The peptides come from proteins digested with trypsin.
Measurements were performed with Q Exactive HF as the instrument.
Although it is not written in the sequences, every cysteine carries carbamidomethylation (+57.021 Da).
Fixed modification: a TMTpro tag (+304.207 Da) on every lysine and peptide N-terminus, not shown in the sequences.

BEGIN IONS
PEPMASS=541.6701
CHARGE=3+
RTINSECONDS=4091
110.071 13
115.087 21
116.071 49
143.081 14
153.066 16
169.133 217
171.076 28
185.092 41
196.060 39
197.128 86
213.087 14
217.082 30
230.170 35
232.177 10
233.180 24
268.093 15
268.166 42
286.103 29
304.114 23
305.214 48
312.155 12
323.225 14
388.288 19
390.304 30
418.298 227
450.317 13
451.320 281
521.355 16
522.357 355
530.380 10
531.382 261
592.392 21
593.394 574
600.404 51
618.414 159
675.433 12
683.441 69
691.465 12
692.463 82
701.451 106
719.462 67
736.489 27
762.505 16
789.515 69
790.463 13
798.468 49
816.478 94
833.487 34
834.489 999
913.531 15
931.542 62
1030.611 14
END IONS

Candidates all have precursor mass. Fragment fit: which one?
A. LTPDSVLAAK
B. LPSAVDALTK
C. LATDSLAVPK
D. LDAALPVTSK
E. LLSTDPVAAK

Choice E, LLSTDPVAAK. Matched b and y ions by option: 5 for A, 3 for B, 2 for C, 2 for D and 12 for E.

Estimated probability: 99%
Ion assignments:
| m/z | ion |
|---|---|
| 451.320 | y1 |
| 522.357 | y2 |
| 593.394 | y3 |
| 692.463 | y4 |
| 789.515 | y5 |
| 418.298 | b1 |
| 531.382 | b2 |
| 618.414 | b3 |
| 719.462 | b4 |
| 834.489 | b5 |
| 931.542 | b6 |
| 1030.611 | b7 |
| 675.433 | y4-NH3 |
| 600.404 | b3-H2O |
| 701.451 | b4-H2O |
| 816.478 | b5-H2O |
| 913.531 | b6-H2O |
| 390.304 | a1 |
| 691.465 | a4 |
| 115.087 | AA-CO internal |
| 143.081 | AA internal |
| 169.133 | PV-CO internal |
| 185.092 | DP-CO internal |
| 197.128 | PV internal |
| 213.087 | DP internal |
| 217.082 | TD internal |
| 268.166 | PVA internal |
| 286.103 | STD-H2O internal |
| 304.114 | STD internal |
| 312.155 | DPV internal |
| 305.214 | whole tag |